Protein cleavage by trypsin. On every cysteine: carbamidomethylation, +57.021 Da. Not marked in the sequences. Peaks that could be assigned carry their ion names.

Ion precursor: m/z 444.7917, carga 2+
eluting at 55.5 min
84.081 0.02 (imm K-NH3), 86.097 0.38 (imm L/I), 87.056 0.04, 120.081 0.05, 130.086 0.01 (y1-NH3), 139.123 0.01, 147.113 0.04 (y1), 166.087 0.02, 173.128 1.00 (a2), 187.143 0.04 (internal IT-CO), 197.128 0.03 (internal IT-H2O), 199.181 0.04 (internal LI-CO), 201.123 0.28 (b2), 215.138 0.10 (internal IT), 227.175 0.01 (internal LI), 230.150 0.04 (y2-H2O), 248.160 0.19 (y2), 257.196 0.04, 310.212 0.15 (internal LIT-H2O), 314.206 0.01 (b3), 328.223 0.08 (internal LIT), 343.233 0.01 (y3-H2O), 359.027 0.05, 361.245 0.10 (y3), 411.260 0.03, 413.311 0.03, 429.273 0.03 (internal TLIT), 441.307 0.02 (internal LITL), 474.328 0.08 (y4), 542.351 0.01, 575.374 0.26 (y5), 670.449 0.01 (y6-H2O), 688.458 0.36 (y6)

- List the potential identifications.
  SLITLITK
Match confidence: highly likely

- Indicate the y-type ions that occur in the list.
  y1, y2, y3, y4, y5 and y6.